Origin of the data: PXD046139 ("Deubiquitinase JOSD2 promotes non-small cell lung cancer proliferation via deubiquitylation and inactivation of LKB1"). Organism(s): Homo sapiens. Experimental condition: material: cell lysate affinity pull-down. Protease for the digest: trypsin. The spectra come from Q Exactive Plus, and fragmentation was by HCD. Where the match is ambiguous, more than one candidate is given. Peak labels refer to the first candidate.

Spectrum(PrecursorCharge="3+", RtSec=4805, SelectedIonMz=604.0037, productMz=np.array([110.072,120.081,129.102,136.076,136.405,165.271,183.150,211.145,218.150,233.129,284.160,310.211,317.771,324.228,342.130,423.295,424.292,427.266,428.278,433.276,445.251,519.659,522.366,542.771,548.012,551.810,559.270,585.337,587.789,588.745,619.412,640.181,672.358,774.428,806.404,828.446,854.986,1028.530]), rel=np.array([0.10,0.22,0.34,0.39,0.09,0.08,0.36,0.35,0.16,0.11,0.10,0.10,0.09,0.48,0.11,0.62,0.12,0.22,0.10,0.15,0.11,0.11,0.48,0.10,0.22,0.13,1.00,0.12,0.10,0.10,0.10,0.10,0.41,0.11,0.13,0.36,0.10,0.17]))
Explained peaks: 129.10 [y1-H2O]; 136.08 [imm Y]; 183.15 [a2]; 211.15 [b2]; 218.15 [y2]; 310.21 [internal-VIP]; 324.23 [b3]; 342.13 [internal-PDE]; 423.30 [b4]; 522.37 [b5]; 559.27 [y5]; 587.79 [y11-NH3++]; 619.41 [b6]; 672.36 [y6]; 828.45 [y8]; 1028.53 [y10]
Ranked matches:
* (+26.02)-ALIVVPYAEGVIPDEAK (confidence 85%)
PTMs: an acetaldehyde adduct on the N-terminus | Theoretical neutral mass: 1808.9924 Da | Precursor error: -1.7 ppm | Bond coverage: 10 of 16 | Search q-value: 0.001 | Precursor neutral mass: 1808.989 Da | Residues the ladder does not order: A1-L2, A8-E9, G10-V11, P13-E15, A16-K17